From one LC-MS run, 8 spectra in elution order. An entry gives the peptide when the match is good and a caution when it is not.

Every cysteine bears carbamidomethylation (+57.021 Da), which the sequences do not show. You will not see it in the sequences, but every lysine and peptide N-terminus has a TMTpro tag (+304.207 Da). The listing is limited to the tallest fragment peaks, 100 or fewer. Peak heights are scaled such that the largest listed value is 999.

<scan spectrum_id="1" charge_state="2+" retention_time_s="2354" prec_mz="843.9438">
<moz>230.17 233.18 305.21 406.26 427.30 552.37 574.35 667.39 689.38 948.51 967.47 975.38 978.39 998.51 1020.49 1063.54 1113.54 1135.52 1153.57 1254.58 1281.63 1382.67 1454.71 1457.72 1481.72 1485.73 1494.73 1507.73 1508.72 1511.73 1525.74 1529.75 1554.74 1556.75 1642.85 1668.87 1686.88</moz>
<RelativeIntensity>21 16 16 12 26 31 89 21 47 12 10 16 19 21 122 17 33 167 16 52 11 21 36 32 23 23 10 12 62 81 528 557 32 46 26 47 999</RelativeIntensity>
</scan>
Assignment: TQSVYDDTK with a sodium ion in place of a proton (+21.982 Da) (unlocalised) (prob. 40%)
Ions assigned: y(2) 552.37; y(3) 667.39; y(5) 967.47; y(7) 1153.57; y(8) 1281.63; b(1) 406.26; b(6) 1020.49; b(7) 1135.52; prec 1686.88; intact tag 305.21

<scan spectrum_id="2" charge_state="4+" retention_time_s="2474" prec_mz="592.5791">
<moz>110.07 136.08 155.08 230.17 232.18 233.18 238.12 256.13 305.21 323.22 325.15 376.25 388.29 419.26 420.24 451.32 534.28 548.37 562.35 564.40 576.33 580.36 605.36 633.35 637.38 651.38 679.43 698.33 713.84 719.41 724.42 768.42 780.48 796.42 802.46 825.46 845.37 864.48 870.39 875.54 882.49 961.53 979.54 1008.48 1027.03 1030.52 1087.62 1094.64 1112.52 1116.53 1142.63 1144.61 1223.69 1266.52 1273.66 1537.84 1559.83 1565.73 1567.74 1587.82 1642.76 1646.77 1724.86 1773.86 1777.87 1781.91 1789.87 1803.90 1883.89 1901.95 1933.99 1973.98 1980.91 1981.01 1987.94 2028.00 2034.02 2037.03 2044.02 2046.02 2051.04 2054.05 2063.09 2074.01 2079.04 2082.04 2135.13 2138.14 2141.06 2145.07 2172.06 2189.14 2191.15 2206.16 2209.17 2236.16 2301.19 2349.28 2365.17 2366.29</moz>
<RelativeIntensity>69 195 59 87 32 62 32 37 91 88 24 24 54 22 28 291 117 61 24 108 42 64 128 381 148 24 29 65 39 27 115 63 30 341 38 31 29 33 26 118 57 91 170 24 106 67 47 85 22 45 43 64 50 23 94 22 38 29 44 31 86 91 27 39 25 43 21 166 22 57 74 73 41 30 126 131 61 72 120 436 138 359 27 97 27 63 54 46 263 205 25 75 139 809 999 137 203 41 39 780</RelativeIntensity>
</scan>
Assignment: NQKDEVNETDLK with a sodium ion in place of a proton (+21.982 Da); the site is not settled (prob. 40%)
Ions assigned: y(1) 451.32; y(2) 564.40; y(3) 679.43; y(4) 780.48; y(7) 1144.61; y(8) 1273.66; b(1) 419.26; b(4) 1094.64; b(5) 1223.69; b(8) 1587.82; b(10) 1803.90; a(8) 1559.83; intact tag 305.21

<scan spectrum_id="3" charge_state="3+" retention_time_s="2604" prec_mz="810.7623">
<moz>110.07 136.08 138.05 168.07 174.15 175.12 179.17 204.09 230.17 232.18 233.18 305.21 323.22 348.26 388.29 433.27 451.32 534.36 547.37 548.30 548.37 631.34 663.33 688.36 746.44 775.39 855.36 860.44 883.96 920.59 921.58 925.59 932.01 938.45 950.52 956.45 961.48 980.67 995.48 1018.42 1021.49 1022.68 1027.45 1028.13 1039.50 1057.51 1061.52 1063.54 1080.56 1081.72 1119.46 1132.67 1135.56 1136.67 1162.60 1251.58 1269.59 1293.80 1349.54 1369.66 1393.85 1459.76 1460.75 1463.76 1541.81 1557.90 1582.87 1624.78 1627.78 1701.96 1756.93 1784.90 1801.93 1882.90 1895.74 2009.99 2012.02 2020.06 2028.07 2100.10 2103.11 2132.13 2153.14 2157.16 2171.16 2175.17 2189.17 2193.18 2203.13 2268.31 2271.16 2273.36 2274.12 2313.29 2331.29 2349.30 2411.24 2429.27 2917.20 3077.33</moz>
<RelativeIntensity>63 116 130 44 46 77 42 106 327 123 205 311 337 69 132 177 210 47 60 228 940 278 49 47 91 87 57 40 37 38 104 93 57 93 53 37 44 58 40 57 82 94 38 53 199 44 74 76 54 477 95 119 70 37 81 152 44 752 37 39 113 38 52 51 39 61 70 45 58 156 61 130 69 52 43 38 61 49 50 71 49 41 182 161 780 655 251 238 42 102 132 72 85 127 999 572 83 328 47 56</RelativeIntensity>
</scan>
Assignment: QDT(+79.97)GSYTPDTKPK (prob. 98%)
Ions assigned: y(1) 451.32; y(2) 548.37; y(3) 980.67; y(4) 1081.72; y(6) 1293.80; y(10) 1701.96; b(1) 433.27; b(2) 548.30; b(11) 1882.90; y(12)-98(2+) 950.52; b(3)-98 631.34; b(4)-98 688.36; b(5)-98 775.39; b(5)-18 855.36; b(6)-98 938.45; b(6)-18 1018.42; b(7)-98 1039.50; b(7)-18 1119.46; b(9)-98 1251.58; PDTK internal 746.44; imm Y 136.08; intact tag 305.21

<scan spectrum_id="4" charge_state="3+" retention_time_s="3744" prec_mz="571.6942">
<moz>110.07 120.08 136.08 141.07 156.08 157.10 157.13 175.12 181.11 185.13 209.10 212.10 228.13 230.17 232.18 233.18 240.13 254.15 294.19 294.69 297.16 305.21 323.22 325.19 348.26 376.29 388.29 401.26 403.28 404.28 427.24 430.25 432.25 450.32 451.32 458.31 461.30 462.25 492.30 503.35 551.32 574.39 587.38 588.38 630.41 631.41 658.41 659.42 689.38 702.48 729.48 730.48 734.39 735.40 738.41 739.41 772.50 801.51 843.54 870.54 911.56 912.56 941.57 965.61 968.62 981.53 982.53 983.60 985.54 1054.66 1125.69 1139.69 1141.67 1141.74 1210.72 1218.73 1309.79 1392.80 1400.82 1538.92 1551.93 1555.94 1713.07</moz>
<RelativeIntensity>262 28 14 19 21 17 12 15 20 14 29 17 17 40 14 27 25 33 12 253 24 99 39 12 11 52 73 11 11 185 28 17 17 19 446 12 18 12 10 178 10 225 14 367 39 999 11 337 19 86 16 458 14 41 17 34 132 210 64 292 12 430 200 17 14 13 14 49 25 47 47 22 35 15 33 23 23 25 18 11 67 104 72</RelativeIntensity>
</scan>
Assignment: VVAGVAS(-18.01)ALAHK (prob. 90%)
Ions assigned: y(1) 451.32; y(2) 588.38; y(2)(2+) 294.69; y(3) 659.42; y(4) 772.50; y(5) 843.54; y(6) 912.56; y(7) 983.60; y(7)(2+) 492.30; y(9) 1139.69; y(10) 1210.72; y(11) 1309.79; b(1) 404.28; b(2) 503.35; b(3) 574.39; b(4) 631.41; b(5) 730.48; b(6) 801.51; b(7) 870.54; b(8) 941.57; b(9) 1054.66; b(10) 1125.69; a(1) 376.29; a(5) 702.48; prec 1713.07; AS(-18.01) internal 141.07; GV internal 157.10; AL-28 internal 157.13; AH-28 internal 181.11; AL internal 185.13; AH internal 209.10; AS(-18.01)A internal 212.10; VAG internal 228.13; VAS(-18.01) internal 240.13; S(-18.01)AL internal 254.15; GVAS(-18.01) internal 297.16; AS(-18.01)AL internal 325.19; imm H 110.07; intact tag 305.21

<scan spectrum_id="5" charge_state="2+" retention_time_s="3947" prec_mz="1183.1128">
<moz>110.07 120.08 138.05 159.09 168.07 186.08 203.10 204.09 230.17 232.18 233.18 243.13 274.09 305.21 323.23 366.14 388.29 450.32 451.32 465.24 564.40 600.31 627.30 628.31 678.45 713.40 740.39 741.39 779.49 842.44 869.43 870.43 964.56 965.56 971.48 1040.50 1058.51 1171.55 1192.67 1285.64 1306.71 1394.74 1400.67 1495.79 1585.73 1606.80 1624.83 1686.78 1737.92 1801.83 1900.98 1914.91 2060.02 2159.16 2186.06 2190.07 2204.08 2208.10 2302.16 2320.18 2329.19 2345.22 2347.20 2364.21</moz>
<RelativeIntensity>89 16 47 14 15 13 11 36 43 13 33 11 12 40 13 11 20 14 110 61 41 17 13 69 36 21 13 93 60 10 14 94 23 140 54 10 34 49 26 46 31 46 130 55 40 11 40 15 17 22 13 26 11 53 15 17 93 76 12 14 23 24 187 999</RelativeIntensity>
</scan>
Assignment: CYIETSNLDGETNLK (prob. 99%)
Ions assigned: y(1) 451.32; y(2) 564.40; y(3) 678.45; y(4) 779.49; y(6) 965.56; y(10) 1394.74; y(11) 1495.79; y(12) 1624.83; y(13) 1737.92; y(14) 1900.98; b(1) 465.24; b(2) 628.31; b(3) 741.39; b(4) 870.43; b(5) 971.48; b(6) 1058.51; b(8) 1285.64; b(9) 1400.67; b(13) 1801.83; b(14) 1914.91; b(6)-18 1040.50; a(2) 600.31; a(3) 713.40; a(4) 842.44; intact tag 305.21

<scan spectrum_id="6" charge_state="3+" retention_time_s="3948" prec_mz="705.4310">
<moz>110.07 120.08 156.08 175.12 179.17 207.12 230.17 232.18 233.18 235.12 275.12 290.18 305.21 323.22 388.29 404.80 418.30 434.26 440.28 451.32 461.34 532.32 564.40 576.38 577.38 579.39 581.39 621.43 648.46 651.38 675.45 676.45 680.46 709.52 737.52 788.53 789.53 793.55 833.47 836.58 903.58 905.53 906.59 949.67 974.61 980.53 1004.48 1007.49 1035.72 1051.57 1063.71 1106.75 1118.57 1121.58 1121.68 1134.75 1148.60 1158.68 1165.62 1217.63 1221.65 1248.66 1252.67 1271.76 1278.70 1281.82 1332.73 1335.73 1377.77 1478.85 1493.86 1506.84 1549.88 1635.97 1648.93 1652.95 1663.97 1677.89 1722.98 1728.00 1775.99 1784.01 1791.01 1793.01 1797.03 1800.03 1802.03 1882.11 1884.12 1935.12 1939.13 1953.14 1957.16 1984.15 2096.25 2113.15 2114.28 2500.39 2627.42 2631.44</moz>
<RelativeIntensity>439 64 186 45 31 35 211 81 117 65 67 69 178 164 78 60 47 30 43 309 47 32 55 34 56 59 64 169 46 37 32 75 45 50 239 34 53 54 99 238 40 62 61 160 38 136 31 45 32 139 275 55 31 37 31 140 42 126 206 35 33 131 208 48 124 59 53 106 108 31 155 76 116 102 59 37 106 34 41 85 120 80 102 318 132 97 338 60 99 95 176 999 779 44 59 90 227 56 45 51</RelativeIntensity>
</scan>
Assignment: KVINAFD(-18.01)DGLK (prob. 45%); KVINAFDD(-18.01)GLK (prob. 45%)
Ions assigned for the leading candidate: y(1) 451.32; y(2) 564.40; y(3) 621.43; y(5) 833.47; y(6) 980.53; y(7) 1051.57; y(8) 1165.62; y(9) 1278.70; y(10) 1377.77; b(1) 737.52; b(2) 836.58; b(3) 949.67; b(4) 1063.71; b(5) 1134.75; b(6) 1281.82; b(8) 1493.86; b(10) 1663.97; a(1) 709.52; a(4) 1035.72; a(5) 1106.75; a(10) 1635.97; prec 2114.28; imm F 120.08; intact tag 305.21

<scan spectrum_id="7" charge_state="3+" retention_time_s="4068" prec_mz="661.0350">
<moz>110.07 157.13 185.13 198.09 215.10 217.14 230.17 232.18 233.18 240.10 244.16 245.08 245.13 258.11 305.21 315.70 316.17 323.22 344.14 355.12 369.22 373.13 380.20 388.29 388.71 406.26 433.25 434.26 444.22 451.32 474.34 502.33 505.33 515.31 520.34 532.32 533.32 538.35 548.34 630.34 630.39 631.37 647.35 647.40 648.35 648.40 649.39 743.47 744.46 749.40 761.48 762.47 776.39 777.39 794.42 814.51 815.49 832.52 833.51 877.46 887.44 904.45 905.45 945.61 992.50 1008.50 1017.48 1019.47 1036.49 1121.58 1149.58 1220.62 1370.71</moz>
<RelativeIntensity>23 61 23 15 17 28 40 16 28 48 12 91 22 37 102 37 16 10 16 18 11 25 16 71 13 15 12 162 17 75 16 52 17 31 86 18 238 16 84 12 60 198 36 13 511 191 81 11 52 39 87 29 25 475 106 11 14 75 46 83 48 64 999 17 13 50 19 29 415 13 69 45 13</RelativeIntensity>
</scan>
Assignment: EVDEQMLAIQS(-18.01)K (prob. 90%)
Ions assigned: y(1) 451.32; y(2) 520.34; y(3) 648.40; y(4) 761.48; y(5) 832.52; y(6) 945.61; b(1) 434.26; b(2) 533.32; b(3) 648.35; b(4) 777.39; b(5) 905.45; b(6) 1036.49; b(7) 1149.58; b(8) 1220.62; y(2)-18 502.33; y(3)-18 630.39; y(3)-17 631.37; y(3)-18(2+) 315.70; y(4)-18 743.47; y(4)-17 744.46; y(5)-18 814.51; y(5)-17 815.49; b(2)-18 515.31; b(3)-18 630.34; b(5)-18 887.44; b(6)-17 1019.47; a(1) 406.26; a(2) 505.33; a(4) 749.40; a(5) 877.46; a(6) 1008.50; a(7) 1121.58; LA-28 internal 157.13; LA internal 185.13; QS(-18.01) internal 198.09; VD internal 215.10; ML-28 internal 217.14; EQ-18 internal 240.10; DE internal 245.08; ML internal 245.13; EQ internal 258.11; MLA internal 316.17; VDE internal 344.14; DEQ-18 internal 355.12; DEQ internal 373.13; QMLA internal 444.22; intact tag 305.21

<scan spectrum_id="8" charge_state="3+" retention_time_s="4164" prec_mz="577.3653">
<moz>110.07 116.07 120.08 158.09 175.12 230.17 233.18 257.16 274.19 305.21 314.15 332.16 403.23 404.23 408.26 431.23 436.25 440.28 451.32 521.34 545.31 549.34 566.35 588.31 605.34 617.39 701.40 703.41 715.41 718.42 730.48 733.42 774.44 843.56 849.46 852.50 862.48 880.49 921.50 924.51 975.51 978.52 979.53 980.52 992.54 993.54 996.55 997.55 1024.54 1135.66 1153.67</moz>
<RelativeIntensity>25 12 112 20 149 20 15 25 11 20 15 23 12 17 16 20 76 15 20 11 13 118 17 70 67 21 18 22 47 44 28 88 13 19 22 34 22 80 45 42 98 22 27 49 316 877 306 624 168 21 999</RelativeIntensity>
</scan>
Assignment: IQALLLAHDK (prob. 90%)
Ions assigned: y(1) 451.32; y(2) 566.35; y(3) 703.41; y(4) 774.44; b(3) 617.39; b(4) 730.48; b(5) 843.56; imm H 110.07; intact tag 305.21

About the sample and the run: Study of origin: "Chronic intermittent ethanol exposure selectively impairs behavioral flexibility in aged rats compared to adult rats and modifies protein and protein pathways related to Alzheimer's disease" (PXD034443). organism=Rattus norvegicus. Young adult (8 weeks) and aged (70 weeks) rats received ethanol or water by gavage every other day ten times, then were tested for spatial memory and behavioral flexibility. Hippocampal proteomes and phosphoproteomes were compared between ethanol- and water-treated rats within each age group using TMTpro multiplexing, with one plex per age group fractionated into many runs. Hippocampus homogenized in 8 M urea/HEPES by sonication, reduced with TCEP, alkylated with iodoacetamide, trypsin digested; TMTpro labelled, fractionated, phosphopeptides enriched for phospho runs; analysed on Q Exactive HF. Sample conditions: material: hippocampus; time: aged (70 weeks old at start); tmt mix: ethanol gavage and water gavage rats; fraction: 20. The digest was prepared with trypsin. MS/MS acquired on Q Exactive HF.